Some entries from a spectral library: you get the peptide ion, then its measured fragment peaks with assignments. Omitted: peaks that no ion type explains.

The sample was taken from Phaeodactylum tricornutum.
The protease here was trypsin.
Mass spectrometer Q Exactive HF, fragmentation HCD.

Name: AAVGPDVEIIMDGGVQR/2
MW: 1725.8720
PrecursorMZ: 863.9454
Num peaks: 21
101.071 7 imm Q
115.087 10 a2
127.087 12 int. GP-CO
155.082 13 int. GP
175.119 57 y1
185.092 11 int. PD-CO
213.086 39 int. PD
228.133 11 int. VQ
242.150 14 b3
270.108 46 int. GPD
369.177 12 int. VGPD
516.290 100 y5
631.314 14 y6
762.359 59 y7
875.438 96 y8
988.525 62 y9
1117.568 61 y10
1216.630 31 y11
1331.684 11 y12
1428.697 10 y13
1485.752 34 y14
Chance of being right: 0.99

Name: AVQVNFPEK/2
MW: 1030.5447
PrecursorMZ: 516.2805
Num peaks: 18
101.071 27 imm Q
102.055 39 imm E
120.081 31 imm F
129.102 62 y1-H2O
130.086 23 y1-NH3
143.118 100 a2
147.113 51 y1
171.112 27 b2
258.145 14 y2-H2O
276.157 11 y2
299.171 11 b3
342.174 11 int. QVN
373.208 81 y3
520.275 16 y4
634.313 13 y5
733.386 16 y6
844.419 15 y7-NH3
861.448 6 y7
Chance of being right: 0.99

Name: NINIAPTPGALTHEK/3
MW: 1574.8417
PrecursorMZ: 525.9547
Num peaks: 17
110.071 32 imm H
129.102 88 y1-H2O
130.086 27 y1-NH3
147.113 34 y1
200.140 100 a2
226.117 11 int. PGA
228.134 45 b2
249.124 8 y4-NH3^2
258.143 8 y2-H2O
342.177 10 b3
343.198 8 int. GALT
413.212 9 y3
426.732 10 y8^2
514.267 9 y4
755.405 11 y7
852.451 38 y8
1050.560 9 y10
Chance of being right: 0.99